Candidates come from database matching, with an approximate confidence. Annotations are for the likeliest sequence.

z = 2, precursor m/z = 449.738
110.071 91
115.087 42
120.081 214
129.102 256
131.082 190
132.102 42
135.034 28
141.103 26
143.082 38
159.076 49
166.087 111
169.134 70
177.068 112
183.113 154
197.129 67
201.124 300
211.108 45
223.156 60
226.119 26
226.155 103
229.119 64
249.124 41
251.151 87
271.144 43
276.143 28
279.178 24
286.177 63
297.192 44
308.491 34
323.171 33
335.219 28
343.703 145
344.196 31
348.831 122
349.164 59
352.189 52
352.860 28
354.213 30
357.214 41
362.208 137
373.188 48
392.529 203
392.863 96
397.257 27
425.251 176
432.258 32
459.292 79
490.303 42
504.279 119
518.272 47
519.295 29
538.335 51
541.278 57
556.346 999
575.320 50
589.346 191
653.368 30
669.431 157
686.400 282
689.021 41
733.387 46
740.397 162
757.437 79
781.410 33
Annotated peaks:
y1: 166.087
y3: 362.208
y4: 490.303
y5: 653.368
y6: 740.397
b2: 159.076
b7: 733.387
y3-18: 344.196
a2: 131.082
Imm-F: 120.081
Peptide call: SASYKPVF
Reliability: 99%
PTMs: none
Theoretical neutral mass: 897.4596 Da
Intensity explained: 16%
Bonds covered: 5 of 7
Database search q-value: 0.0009
Organism: Homo sapiens

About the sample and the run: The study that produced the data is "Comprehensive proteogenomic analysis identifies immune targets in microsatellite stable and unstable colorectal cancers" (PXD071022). Taxonomy: Homo sapiens. Experimental condition: material: primary tumor tissue (colon); clinical group: colorectal signet ring cell carcinoma; extract: HLA class I peptides (W6/32 immunoprecipitation). The workflow contained no protease digestion step. Which instrument? Orbitrap Ascend.